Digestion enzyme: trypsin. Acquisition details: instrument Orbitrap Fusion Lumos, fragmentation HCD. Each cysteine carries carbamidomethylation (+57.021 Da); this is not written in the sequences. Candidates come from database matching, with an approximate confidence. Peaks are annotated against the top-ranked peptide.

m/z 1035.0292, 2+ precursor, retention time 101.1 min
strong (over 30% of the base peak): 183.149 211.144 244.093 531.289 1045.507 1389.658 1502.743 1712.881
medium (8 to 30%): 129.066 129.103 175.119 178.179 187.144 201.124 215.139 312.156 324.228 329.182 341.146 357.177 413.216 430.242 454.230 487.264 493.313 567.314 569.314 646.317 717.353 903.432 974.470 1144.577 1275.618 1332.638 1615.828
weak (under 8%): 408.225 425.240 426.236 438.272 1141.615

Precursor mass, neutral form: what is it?
Mass (neutral) 2068.044 Da, computed as (m/z − 1.00728) × 2.

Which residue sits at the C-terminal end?
Arginine (R).

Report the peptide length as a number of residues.
21 residues.

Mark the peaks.
y1 +R = 175.119, y4 +PSA = 430.242, y5 +T = 531.289, y6 +D = 646.317, y7 +A = 717.353, y8 +W = 903.432, y9 +A = 974.470, y10 +A = 1045.507, y11 +V = 1144.577, y12 +M = 1275.618, y13 +G = 1332.638, y14 +G = 1389.658, y15 +I = 1502.743, y16 +I = 1615.828, y17 +P = 1712.881, b2 +GA = 129.066, b3 +D = 244.093, b4 +I = 357.177, b5 +P = 454.230, b6 +I = 567.314, y4-NH3 = 413.216, a4 = 329.182, a5 = 426.236, internal IP-CO = 183.149, internal IP = 211.144, internal IPI = 324.228, internal PIIGG = 438.272, internal PIIGGM = 569.314

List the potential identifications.
GADIPIIGGMVAAWADTPSAR, 99%

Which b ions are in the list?
b2, b3, b4, b5 and b6.

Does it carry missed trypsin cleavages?
Zero missed sites.

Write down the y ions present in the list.
y1, y4, y5, y6, y7, y8, y9, y10, y11, y12, y13, y14, y15, y16 and y17.

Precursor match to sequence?
The computed m/z is 1035.0279; the error is therefore +1.3 ppm.